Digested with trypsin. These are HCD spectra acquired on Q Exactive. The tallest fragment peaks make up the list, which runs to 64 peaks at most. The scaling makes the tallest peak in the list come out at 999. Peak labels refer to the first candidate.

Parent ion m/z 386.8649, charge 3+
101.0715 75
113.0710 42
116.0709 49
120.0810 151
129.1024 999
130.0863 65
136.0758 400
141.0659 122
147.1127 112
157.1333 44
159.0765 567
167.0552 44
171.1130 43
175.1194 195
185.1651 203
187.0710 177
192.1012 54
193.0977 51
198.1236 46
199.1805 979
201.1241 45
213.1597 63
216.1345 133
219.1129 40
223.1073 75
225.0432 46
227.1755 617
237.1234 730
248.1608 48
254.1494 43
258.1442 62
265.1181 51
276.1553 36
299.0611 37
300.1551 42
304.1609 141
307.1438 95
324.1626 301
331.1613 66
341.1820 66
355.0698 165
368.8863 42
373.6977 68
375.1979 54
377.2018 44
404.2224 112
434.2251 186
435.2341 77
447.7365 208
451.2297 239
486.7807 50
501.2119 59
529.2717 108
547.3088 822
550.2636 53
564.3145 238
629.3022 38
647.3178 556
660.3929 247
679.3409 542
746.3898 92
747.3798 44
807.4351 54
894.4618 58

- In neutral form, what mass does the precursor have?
  1157.573 Da, from (m/z − 1.00728) × 3.

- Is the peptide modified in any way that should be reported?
  None.

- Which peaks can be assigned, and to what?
  175.1194 y1 +R, 304.1609 y2 +E, 451.2297 y3 +F, 564.3145 y4 +L, 679.3409 y5 +D, 807.4351 y6 +K, 404.2224 y6(2+), 894.4618 y7 +S, 447.7365 y7(2+), 529.2717 y8(2+) +Y, 265.1181 b2 +TY, 237.1234 a2, 331.1613 int. SKD, 120.0810 imm(F), 136.0758 imm(Y)

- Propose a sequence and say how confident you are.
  {"TYSKDLFER": 0.99}

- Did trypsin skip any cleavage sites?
  Number missed: 1, directly after K4.

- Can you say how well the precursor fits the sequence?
  Taking 386.8645 as the calculated m/z, the error equals +1.0 ppm.